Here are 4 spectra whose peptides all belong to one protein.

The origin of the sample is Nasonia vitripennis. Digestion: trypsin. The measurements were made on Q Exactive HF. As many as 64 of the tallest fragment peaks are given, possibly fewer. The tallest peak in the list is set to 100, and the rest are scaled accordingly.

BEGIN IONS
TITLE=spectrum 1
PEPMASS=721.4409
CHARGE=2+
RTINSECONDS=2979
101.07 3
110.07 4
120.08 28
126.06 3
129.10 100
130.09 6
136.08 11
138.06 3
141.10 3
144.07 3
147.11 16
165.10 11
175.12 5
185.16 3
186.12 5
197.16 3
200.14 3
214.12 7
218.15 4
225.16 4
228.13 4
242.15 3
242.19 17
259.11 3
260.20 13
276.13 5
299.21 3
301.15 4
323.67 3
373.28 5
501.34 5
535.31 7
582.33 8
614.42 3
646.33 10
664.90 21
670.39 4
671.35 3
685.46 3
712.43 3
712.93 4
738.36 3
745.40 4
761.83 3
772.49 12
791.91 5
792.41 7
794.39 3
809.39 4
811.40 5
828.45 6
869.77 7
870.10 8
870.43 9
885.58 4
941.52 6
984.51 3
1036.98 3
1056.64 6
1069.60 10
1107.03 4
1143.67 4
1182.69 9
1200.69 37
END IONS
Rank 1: LKGSGNLSAIQIIK
P(correct): 0.99
Peak identities: 147.11 (y1) | 260.20 (y2) | 373.28 (y3) | 501.34 (y4) | 614.42 (y5) | 685.46 (y6) | 772.49 (y7) | 885.58 (y8) | 1056.64 (y10) | 1143.67 (y11) | 1200.69 (y12) | 664.90 (y13++) | 242.19 (b2) | 299.21 (b3) | 670.39 (b7) | 828.45 (b9) | 1069.60 (b11) | 535.31 (b11++) | 1182.69 (b12) | 129.10 (y1-H2O) | 130.09 (y1-NH3) | 225.16 (b2-NH3) | 712.43 (precursor-H2O++) | 712.93 (precursor-NH3++) | 101.07 (Imm-Q)

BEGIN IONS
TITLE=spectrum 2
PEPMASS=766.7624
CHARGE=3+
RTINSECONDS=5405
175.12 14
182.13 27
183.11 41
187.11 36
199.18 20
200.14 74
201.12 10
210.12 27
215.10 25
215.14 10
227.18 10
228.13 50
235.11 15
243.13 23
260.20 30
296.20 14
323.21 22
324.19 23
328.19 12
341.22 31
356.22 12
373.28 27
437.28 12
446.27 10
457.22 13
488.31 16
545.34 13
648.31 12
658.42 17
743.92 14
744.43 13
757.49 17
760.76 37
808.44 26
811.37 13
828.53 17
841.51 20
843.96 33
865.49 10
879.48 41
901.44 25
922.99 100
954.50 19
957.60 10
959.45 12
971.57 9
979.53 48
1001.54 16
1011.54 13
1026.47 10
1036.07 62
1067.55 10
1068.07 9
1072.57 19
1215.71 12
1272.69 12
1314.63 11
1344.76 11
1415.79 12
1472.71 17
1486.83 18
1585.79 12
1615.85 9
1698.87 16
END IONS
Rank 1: QVLLSAAEAAEMILRVDDILK
P(correct): 0.99
Peak identities: 260.20 (y2) | 373.28 (y3) | 488.31 (y4) | 1215.71 (y10) | 1344.76 (y11) | 1415.79 (y12) | 1486.83 (y13) | 743.92 (y13++) | 808.44 (y14++) | 843.96 (y15++) | 879.48 (y16++) | 922.99 (y17++) | 979.53 (y18++) | 1036.07 (y19++) | 228.13 (b2) | 341.22 (b3) | 210.12 (b2-H2O) | 323.21 (b3-H2O) | 324.19 (b3-NH3) | 437.28 (b4-NH3) | 865.49 (b9-H2O) | 954.50 (b18-H2O++) | 1011.54 (b19-NH3++) | 1068.07 (b20-NH3++) | 200.14 (a2) | 760.76 (precursor-H2O+++) | 183.11 (LS-H2O internal) | 187.11 (VD-CO internal) | 199.18 (LL-CO internal) | 201.12 (LS internal) | 215.10 (VD internal) | 227.18 (LL internal)

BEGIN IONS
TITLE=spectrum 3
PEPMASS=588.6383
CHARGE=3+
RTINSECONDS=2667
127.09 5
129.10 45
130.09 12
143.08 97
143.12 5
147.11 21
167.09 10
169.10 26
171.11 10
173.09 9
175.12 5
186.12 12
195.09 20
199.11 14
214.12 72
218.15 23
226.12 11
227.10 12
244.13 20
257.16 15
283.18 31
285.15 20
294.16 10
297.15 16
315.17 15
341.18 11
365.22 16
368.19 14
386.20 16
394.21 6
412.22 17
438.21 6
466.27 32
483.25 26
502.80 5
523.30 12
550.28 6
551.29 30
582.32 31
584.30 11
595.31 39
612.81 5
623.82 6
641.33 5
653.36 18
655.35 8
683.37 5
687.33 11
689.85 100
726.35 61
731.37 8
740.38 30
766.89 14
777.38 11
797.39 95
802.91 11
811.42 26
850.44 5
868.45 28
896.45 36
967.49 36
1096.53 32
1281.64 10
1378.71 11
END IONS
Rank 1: AAAATPGKEAVAMETFAK
P(correct): 0.99
Peak identities: 147.11 (y1) | 218.15 (y2) | 365.22 (y3) | 466.27 (y4) | 595.31 (y5) | 726.35 (y6) | 797.39 (y7) | 896.45 (y8) | 967.49 (y9) | 1096.53 (y10) | 612.81 (y11++) | 1281.64 (y12) | 641.33 (y12++) | 1378.71 (y13) | 689.85 (y13++) | 740.38 (y14++) | 811.42 (y16++) | 143.08 (b2) | 214.12 (b3) | 285.15 (b4) | 386.20 (b5) | 483.25 (b6) | 868.45 (b10) | 129.10 (y1-H2O) | 130.09 (y1-NH3) | 731.37 (y14-H2O++) | 766.89 (y15-H2O++) | 802.91 (y16-NH3++) | 368.19 (b5-H2O) | 850.44 (b10-H2O) | 186.12 (a3) | 257.16 (a4) | 143.12 (AV-CO internal) | 171.11 (AV internal) | 173.09 (AT internal) | 199.11 (TP internal) | 226.12 (AAT-H2O internal) | 244.13 (AAT internal) | 283.18 (PGK internal) | 297.15 (GKE-H2O internal) | 315.17 (GKE internal) | 341.18 (AATP internal) | 412.22 (PGKE internal) | 582.32 (PGKEAV internal)

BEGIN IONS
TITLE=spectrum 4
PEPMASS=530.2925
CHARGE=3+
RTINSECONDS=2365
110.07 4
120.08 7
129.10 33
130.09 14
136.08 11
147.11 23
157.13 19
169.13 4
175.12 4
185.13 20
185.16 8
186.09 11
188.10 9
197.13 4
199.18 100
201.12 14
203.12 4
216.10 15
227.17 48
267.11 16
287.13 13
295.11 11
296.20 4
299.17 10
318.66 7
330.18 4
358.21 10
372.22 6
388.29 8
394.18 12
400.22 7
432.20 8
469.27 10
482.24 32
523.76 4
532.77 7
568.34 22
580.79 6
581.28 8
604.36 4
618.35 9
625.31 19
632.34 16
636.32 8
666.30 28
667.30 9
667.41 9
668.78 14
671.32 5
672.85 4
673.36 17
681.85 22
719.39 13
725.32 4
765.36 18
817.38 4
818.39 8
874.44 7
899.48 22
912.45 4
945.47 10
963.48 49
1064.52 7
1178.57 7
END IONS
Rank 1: ILIANTPM(ox)DTDKIK
P(correct): 0.99
Peak identities: 147.11 (y1) | 388.29 (y3) | 604.36 (y5) | 719.39 (y6) | 963.48 (y8) | 482.24 (y8++) | 1064.52 (y9) | 532.77 (y9++) | 1178.57 (y10) | 625.31 (y11++) | 681.85 (y12++) | 227.17 (b2) | 129.10 (y1-H2O) | 130.09 (y1-NH3) | 899.48 (y8-CH4SO) | 945.47 (y8-H2O) | 523.76 (y9-H2O++) | 580.79 (y10-H2O++) | 581.28 (y10-NH3++) | 672.85 (y12-H2O++) | 199.18 (a2) | 157.13 (IA-CO internal) | 185.13 (IA internal) | 186.09 (AN internal) | 188.10 (NT-CO internal) | 216.10 (NT internal) | 287.13 (ANT internal) | 299.17 (IAN internal) | 400.22 (IANT internal)

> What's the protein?
T-complex protein 1 subunit beta (A0A7M7LNN9).

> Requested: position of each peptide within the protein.
LKGSGNLSAIQIIK (189-202), ILIANTPMDTDKIK (236-249), AAAATPGKEAVAMETFAK (423-440), QVLLSAAEAAEMILRVDDILK (501-521).

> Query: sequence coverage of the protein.
The peptides cover 67 of the 534 residues, i.e. 13%.